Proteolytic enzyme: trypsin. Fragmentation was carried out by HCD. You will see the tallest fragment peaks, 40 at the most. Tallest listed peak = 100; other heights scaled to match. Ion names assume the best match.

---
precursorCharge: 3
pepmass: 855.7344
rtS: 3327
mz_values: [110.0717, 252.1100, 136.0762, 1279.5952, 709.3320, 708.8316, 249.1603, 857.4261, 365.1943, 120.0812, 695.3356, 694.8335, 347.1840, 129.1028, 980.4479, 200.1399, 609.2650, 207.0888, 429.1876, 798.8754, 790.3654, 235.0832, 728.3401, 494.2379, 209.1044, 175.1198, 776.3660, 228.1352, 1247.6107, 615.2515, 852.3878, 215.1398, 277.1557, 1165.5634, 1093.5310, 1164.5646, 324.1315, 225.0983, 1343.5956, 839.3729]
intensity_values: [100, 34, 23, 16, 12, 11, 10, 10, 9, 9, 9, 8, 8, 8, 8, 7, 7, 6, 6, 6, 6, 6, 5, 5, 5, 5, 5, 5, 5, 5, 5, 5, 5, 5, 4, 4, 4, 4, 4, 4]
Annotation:
175.1198	y1
1247.6107	y11
798.8754	y14++
277.1557	b2
790.3654	y14-NH3++
249.1603	a2
120.0812	imm F
136.0762	imm Y
Best hit: YLETFSVEDAYAMNDAKEEALR - tentative, 60%
Precursor neutral mass: 2564.181 Da